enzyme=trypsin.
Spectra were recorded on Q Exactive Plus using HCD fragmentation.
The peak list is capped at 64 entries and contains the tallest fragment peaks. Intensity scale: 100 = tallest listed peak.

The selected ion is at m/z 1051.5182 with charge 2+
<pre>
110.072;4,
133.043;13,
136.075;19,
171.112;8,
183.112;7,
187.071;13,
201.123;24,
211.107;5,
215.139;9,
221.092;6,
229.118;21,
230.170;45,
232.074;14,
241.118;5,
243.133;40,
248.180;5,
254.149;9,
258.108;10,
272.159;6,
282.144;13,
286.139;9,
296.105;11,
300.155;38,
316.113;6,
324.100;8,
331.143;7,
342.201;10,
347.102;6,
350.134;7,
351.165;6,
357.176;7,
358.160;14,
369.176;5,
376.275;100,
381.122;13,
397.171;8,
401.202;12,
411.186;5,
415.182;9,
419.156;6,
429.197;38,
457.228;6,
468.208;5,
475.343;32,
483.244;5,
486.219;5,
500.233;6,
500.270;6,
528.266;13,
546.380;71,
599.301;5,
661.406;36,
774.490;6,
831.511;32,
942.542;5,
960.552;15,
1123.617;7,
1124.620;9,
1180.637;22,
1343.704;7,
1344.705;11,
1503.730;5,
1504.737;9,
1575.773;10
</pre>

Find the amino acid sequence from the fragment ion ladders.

Precursor m/z 1051.5182, charge 2+, neutral mass 2101.022 Da.

y ladder, read from the C-terminal end, beginning with water plus a proton (19.018):
y1 376.275: +357.257 = K(+229.16)
y2 475.343: +99.068 = V
y3 546.380: +71.037 = A
y4 661.406: +115.026 = D
y5 774.490: +113.084 = L/I
y6 831.511: +57.021 = G
y7 960.552: +129.041 = E
y8 1123.617: +163.065 = Y
y9 1180.637: +57.020 = G
y10 1343.704: +163.067 = Y
y11 1503.730: +160.026 = C(+57.02)
Delta mass, final y ion to intact peptide (MH+): 598.30 = an open gap

b ladder (N-terminus first), start = proton (1.007):
b(n) 187.071: +186.064 = a gap that may be W, or A + D, or E + G (this step gives no order)
b(n) 300.155: +113.084 = L/I
b(n) 429.197: +129.042 = E
b(n) 528.266: +99.069 = V
b(n) 599.301: +71.035 = A

Reading, N- to C-terminus: <gap 186.064>LEVAC(+57.02)YGYEGLDAVK(+229.16) (unresolved stretches are given as masses). Any L could be I.

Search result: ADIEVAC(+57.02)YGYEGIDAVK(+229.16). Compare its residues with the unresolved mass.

186.064 Da is AD, whose residues add up to 186.064.
The whole peptide comes to 2101.024 Da, against 2101.022 measured.

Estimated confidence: 99%
Fragment assignments:
Imm-C(cam): 133.043
Imm-Y: 136.075
int(VA): 171.112
b2: 187.071
int(DI-28): 201.123
int(IE-28): 215.139
int(YG): 221.092
int(DI): 229.118
whole tag: 230.170
int(AC(+57.02)): 232.074
int(IE): 243.133
a3: 272.159
b3-18: 282.144
int(GID): 286.139
int(C(+57.02)Y-28): 296.105
b3: 300.155
int(C(+57.02)Y): 324.100
int(VAC(+57.02)): 331.143
int(IEV): 342.201
int(GYE): 350.134
int(GIDA): 357.176
int(DIE): 358.160
y1: 376.275
int(C(+57.02)YG): 381.122
a4: 401.202
b4-18: 411.186
int(EGID): 415.182
b4: 429.197
int(DIEV): 457.228
y2: 475.343
a5: 500.270
b5: 528.266
y3: 546.380
b6: 599.301
y4: 661.406
y5: 774.490
y6: 831.511
y7-18: 942.542
y7: 960.552
y8: 1123.617
y8 iso1: 1124.620
y9: 1180.637
y10: 1343.704
y10 iso1: 1344.705
y11: 1503.730